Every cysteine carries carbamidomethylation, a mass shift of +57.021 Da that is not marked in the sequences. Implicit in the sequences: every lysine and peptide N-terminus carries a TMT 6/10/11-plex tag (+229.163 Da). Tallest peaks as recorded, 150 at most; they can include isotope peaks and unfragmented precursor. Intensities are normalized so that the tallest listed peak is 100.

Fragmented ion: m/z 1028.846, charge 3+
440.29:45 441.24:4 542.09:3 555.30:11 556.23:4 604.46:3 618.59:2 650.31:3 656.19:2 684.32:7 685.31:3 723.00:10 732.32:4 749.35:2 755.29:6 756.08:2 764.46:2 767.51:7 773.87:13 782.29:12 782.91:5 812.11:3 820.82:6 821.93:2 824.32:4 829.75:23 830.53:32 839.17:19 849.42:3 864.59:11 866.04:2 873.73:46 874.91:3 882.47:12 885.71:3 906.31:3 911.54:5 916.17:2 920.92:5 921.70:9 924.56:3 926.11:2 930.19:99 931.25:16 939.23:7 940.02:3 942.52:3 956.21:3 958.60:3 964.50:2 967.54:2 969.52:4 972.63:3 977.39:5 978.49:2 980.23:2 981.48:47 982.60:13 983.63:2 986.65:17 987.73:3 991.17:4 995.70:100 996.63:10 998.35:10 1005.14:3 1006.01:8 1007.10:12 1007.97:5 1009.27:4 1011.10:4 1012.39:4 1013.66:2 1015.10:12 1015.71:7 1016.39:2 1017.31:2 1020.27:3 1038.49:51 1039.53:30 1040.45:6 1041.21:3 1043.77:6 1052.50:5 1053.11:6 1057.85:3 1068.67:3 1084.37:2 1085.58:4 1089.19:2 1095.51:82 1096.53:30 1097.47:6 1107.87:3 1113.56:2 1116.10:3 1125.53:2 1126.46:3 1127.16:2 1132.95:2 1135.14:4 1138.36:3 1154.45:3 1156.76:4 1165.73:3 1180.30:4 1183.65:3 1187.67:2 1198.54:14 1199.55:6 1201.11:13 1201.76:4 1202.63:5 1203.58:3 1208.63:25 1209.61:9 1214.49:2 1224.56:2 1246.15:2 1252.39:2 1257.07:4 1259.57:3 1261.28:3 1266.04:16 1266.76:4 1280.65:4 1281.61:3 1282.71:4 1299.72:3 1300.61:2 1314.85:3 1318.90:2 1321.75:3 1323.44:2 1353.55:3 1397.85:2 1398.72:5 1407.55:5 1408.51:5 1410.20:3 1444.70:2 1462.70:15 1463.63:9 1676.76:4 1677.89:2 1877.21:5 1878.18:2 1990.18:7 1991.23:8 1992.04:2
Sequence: ADSTYGSSSLTYTLSLLGGPEAEDPAPR (prob. 0.99)
Intensity explained: 62% | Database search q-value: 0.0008 | Observed mass: 3083.516 Da | Order not shown by the fragments: A1-G6, P20-E21, P25-R28
Peak annotations:
440.29,y4
441.24,y4 13C
555.30,y5
556.23,y5 13C
684.32,y6
685.31,y6 13C
749.35,b5-H2O
755.29,y7
782.29,b13(2+)
824.32,b6
839.17,b14(2+)
873.73,b15-H2O(2+)
882.47,b15(2+)
930.19,b16-H2O(2+)
981.48,y9
982.60,y9 13C
986.65,b17-H2O(2+)
995.70,b17(2+)
998.35,b8
1015.10,b18-H2O(2+)
1038.49,y10
1039.53,y10 13C
1085.58,b9
1095.51,y11
1096.53,y11 13C
1198.54,b10
1199.55,b10 13C
1201.11,b22(2+)
1208.63,y12
1209.61,y12 13C
1266.04,b23(2+)
1299.72,b11
1300.61,b11 13C
1321.75,y13
1444.70,b12-H2O
1462.70,b12
1463.63,b12 13C
1676.76,b14
1677.89,b14 13C

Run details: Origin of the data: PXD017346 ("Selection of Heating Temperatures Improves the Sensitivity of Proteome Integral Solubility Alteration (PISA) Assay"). Biological source: Homo sapiens. The sample: material: cell line lysate. Protein digestion was performed with trypsin. Run on Orbitrap Fusion, fragmented with CID. MS2 resolution: low (0.5 m/z tolerance).